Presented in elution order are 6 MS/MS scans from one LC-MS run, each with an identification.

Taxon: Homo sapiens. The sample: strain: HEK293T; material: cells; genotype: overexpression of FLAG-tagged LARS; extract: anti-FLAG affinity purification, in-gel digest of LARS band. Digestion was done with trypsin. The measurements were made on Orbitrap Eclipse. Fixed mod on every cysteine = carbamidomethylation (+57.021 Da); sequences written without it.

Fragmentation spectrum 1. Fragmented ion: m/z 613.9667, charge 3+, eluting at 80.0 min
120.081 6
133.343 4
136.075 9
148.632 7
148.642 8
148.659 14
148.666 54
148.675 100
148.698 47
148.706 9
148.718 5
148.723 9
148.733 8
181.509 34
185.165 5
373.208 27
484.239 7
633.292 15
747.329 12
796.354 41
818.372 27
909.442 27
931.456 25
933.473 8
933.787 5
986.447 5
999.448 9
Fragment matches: immonium Y at 136.075; y3 at 373.208; y4-H2O at 484.239; y5 at 633.292; b7 at 747.329; y6 at 796.354; b8 at 818.372; y7 at 909.442; b9 at 931.456
Assignment: KM[Oxidation]IDAGDALIYMEPEK
Estimated confidence: 0.90
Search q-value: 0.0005

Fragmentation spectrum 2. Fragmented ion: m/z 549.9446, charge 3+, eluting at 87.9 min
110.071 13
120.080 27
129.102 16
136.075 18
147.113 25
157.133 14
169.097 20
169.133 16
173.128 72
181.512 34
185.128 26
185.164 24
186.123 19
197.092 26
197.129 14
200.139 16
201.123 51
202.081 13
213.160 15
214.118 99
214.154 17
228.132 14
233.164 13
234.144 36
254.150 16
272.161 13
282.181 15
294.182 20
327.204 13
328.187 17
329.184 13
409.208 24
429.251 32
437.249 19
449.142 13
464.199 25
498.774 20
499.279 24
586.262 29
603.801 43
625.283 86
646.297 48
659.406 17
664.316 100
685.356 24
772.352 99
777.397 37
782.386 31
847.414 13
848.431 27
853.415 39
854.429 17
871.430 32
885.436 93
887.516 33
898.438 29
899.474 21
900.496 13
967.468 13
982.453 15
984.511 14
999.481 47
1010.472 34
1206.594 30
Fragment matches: immonium H at 110.071; immonium F at 120.080; y1-H2O at 129.102; y1 at 147.113; y2 at 234.144; y4 at 464.199; b5 at 586.262; y6-H2O at 646.297; y6 at 664.316; y7 at 777.397; b7-H2O at 782.386; y8 at 848.431; b8-H2O at 853.415; b8 at 871.430; b9 at 984.511
Assignment: FHTEALTALLSDDSK
Estimated confidence: 0.99
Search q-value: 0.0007
Probably mixed in: VNLFTDFDK (2+), giving b2 at 214.118; b3 at 327.204; y3 at 409.208; y5 at 625.283; y6 at 772.352; y7 at 885.436; y8 at 999.481

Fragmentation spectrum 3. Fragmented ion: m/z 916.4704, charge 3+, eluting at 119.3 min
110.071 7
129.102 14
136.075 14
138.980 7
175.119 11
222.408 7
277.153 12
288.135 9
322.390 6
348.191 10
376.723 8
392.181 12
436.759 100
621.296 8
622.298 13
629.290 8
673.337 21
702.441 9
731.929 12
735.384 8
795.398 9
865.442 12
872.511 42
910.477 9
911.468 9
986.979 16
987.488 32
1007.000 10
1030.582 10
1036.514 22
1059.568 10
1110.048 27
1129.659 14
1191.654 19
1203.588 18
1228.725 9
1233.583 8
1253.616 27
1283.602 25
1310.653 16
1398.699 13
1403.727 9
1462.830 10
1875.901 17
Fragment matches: y1 at 175.119; int TW at 288.135; y7²⁺ at 436.759; y11²⁺ at 673.337; y15²⁺ at 865.442; y7 at 872.511; prec-H2O³⁺ at 910.477; b17²⁺ at 986.979; b17²⁺ M+1 at 987.488; y18²⁺ at 1036.514; y19²⁺ at 1110.048; y21²⁺ at 1253.616; b16 at 1875.901
Assignment: KLTWFVNEGLVDGWDDPRFPTVR
Estimated confidence: 0.90
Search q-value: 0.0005

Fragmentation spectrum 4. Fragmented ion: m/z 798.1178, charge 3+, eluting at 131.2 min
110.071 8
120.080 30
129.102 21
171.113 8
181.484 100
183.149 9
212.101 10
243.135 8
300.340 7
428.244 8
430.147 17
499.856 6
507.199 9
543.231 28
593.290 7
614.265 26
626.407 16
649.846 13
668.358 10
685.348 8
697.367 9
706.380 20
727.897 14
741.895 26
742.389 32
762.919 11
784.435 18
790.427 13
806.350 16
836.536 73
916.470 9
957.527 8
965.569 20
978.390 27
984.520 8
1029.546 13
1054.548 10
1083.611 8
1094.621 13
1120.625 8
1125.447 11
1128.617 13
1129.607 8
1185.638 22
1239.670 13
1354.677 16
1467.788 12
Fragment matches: immonium F at 120.080; y6 at 626.407; b5 at 668.358; y8 at 836.536; b7 at 916.470; y9 at 965.569; b8 at 1029.546; y10 at 1094.621; b9 at 1128.617; b10 at 1185.638
Assignment: WDRPLFTLVGLEEPLPLAGIR
Estimated confidence: 0.90
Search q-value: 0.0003

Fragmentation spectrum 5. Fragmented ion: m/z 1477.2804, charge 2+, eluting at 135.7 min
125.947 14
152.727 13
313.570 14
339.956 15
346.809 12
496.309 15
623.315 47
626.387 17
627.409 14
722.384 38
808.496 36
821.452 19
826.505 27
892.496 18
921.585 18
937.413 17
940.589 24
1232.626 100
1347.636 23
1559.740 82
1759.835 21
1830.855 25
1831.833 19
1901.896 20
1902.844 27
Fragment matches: b5-H2O at 496.309; y5 at 623.315; b6 at 627.409; y6 at 722.384; b8-H2O at 808.496; y7 at 821.452; b8 at 826.505; y8 at 892.496; b9-H2O at 921.585; y11 at 1232.626; y14 at 1559.740; y16 at 1759.835; y17 at 1830.855; y18 at 1901.896
Assignment: TVLLSLQALLAAAEPDDPQDAVVANQYK
Estimated confidence: 0.90
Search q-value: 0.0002

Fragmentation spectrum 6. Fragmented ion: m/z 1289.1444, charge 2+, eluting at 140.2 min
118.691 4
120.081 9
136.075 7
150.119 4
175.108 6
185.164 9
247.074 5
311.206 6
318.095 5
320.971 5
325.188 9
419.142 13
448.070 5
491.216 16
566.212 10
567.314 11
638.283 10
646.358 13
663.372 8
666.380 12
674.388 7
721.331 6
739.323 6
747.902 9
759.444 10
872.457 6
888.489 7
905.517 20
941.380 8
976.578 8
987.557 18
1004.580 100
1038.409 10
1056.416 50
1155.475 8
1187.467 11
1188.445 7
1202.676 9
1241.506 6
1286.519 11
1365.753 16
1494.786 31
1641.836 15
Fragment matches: immonium F at 120.081; immonium Y at 136.075; y2 at 175.108; int DM at 247.074; int SDD at 318.095; int PLN at 325.188; int TSDD at 419.142; int PTYE at 491.216; int PLNLE at 567.314; int PTYEF at 638.283; b7-NH3 at 646.358; b7 at 663.372; int PLNLEV at 666.380; b8-NH3 at 759.444; b9-NH3 at 888.489; b9 at 905.517; a10 at 976.578; b10-NH3 at 987.557; b10 at 1004.580; b12 at 1202.676; b13 at 1365.753; b14 at 1494.786; b15 at 1641.836
Assignment: LGPAPLNLEVPTYEFTSDDMVIVG
Estimated confidence: 0.90
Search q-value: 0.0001